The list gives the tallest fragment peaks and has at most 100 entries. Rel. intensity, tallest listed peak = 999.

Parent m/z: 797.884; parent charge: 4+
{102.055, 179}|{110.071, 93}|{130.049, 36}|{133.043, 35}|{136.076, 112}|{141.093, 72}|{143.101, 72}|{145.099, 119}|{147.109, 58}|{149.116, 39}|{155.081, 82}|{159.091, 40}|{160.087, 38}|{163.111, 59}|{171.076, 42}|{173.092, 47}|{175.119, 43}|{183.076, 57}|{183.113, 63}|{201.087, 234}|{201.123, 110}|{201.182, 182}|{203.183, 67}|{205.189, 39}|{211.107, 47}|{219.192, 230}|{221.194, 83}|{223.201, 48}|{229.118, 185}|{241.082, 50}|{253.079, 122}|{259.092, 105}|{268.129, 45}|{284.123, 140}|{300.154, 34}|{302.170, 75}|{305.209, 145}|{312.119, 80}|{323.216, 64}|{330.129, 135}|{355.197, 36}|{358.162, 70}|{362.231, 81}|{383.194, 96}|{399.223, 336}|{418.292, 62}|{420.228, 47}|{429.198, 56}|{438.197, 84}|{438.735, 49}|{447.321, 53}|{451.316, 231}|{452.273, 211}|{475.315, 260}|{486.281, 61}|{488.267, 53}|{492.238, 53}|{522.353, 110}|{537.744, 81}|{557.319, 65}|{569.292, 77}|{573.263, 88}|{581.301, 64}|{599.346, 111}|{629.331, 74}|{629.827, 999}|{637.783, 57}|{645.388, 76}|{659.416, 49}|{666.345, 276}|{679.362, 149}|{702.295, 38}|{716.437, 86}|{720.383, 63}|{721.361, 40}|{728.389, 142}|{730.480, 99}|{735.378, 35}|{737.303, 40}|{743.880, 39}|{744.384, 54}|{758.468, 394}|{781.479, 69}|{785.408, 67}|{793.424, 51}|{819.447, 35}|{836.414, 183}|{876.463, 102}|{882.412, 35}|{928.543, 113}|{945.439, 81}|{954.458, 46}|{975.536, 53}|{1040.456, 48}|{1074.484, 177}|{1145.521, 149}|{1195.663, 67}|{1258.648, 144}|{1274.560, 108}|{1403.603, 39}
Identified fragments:
m/z 102.055: E immonium
m/z 110.071: H immonium
m/z 133.043: C(cam) immonium
m/z 284.123: PGE internal
m/z 300.154: AEV internal
m/z 305.209: tag ion
m/z 312.119: EAE-H2O internal
m/z 330.129: EAE internal
m/z 358.162: EVE internal
m/z 383.194: EVPG internal
m/z 429.198: EAEV internal
m/z 438.735: y5++
m/z 451.316: y1
m/z 452.273: b1
m/z 488.267: y6++
m/z 522.353: y2
m/z 581.301: y8++
m/z 599.346: b2
m/z 629.827: y9++
m/z 659.416: y3
m/z 679.362: y10++
m/z 716.437: y4
m/z 728.389: b3
m/z 735.378: y11-NH3++
m/z 743.880: y11++
m/z 744.384: y11++ isotope
m/z 785.408: b4
m/z 793.424: y12++
m/z 876.463: y5
m/z 945.439: b5
m/z 975.536: y6
m/z 1074.484: b6
m/z 1145.521: b7
m/z 1258.648: y9
m/z 1274.560: b8
m/z 1403.603: b9
Suggested sequence: (itraq8)-FFEGC(cam)EAEEAEVEVPGEVC(cam)GHAK(itraq8)
Match probability: 99%
Modified residues: an iTRAQ 8-plex tag on the N-terminus, carbamidomethylation on C5, carbamidomethylation on C19 and an iTRAQ 8-plex tag on K23 | Matched intensity: 43% | Bond coverage: 20 of 22 | From protein: Lacunin (C7M84_016398, A0A423SN99) | Residues: 260-282 | Neutral mass: 3187.507 Da | Stretches of unproven order: A10-E11, G16-E17

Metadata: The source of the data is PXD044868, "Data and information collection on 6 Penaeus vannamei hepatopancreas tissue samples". Sample species: Penaeus vannamei. Sample conditions: material: hepatopancreas; treatment: white spot syndrome virus infection; time: 12 h post infection. The proteins underwent trypsin digestion. Note that the instrument was Q Exactive HF.